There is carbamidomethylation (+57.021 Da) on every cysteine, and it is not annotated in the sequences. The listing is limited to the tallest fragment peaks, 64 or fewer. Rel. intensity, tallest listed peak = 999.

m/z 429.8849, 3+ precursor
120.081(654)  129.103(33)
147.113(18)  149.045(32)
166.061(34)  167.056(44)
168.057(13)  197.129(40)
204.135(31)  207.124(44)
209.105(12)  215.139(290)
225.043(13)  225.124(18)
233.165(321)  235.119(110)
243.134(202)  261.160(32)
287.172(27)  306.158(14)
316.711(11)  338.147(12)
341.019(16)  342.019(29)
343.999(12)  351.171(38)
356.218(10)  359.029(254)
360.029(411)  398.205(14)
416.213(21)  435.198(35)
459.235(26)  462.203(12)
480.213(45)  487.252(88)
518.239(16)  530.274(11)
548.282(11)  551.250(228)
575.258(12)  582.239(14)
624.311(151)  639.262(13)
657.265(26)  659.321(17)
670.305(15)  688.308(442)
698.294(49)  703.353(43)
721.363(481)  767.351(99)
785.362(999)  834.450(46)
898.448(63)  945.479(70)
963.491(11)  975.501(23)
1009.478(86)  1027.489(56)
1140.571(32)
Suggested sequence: FIELPHAEM(+15.99)GK, 99%
PTMs: oxidation on M9 | Elemental formula: C58H90N14O17S | Theoretical neutral mass: 1286.6329 Da | Precursor error: -0.0 ppm | Share of listed intensity explained: 79% | Cleavages seen: 10 of 10 | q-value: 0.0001 | Protein: Bifunctional glutamate/proline--tRNA ligase (LOC113498448, A0A7E5W0U1) | Location: 189-199 | Protein's organism: Trichoplusia ni | Observed mass: 1286.633 Da
Identified fragments: 785.362 [y7], 120.081 [imm(F)], 721.363 [y7-CH4SO], 688.308 [y6], 233.165 [a2], 215.139 [internal IE-CO], 551.250 [y5], 243.134 [internal IE], 624.311 [y6-CH4SO], 235.119 [internal PH], 767.351 [y7-H2O], 487.252 [y5-CH4SO], 1009.478 [y9-H2O], 898.448 [y8], 1027.489 [y9], 834.450 [y8-CH4SO], 480.213 [y4], 207.124 [internal PH-CO], 351.171 [y3], 435.198 [internal PHAE], 129.103 [y1-H2O], 1140.571 [y10], 261.160 [b2], 204.135 [y2], 287.172 [y3-CH4SO], 416.213 [y4-CH4SO], 225.124 [internal IE-H2O], 147.113 [y1], 306.158 [internal PHA], 209.105 [internal HA], 462.203 [y4-H2O], 338.147 [internal HAE], 963.491 [y9-CH4SO], 356.218 [internal IEL]

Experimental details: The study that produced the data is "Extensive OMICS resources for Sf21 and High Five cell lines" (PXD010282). Organisms in this study: Spodoptera frugiperda and Trichoplusia ni. The protease here was trypsin. Where isotope peaks gave a fragment's charge, it was converted to its singly charged m/z.